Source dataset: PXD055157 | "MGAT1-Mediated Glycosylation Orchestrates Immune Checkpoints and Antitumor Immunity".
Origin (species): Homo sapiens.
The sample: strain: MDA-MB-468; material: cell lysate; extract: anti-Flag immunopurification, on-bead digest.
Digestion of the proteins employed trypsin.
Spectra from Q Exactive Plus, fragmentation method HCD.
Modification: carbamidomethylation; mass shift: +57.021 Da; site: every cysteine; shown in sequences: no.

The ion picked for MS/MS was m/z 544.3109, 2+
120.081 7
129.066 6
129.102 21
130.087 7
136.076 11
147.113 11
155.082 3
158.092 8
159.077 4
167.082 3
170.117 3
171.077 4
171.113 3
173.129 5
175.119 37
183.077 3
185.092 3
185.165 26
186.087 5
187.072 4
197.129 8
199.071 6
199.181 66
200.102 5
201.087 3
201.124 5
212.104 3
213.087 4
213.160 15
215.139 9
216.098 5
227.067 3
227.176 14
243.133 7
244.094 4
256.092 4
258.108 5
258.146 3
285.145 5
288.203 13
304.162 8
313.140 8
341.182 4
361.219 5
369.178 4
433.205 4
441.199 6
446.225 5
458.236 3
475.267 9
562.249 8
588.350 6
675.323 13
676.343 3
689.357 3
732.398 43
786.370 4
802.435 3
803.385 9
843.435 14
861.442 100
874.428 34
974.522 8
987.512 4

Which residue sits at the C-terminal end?
Arginine (R)

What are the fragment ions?
y1-NH3 158.092; internal EG-CO 159.077; internal SI-CO 173.129; y1 175.119; internal EG 187.072; a2 199.181; internal SI 201.124; internal IE-CO 215.139; b2 227.176; internal IE 243.133; internal GSI 258.146; y3 361.219; y4-NH3 458.236; y4 475.267; y5 588.350; y7 732.398; y8-H2O 843.435; y8 861.442; y9 974.522

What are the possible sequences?
LIEGSINSVR
Conf.: 0.99

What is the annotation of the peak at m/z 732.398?
The identity of the m/z 732.398 peak is y7: the last 7 residues (GSINSVR), charge 1+.

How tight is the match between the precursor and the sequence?
The m/z should be 544.3089 in theory, so the error is +3.6 ppm.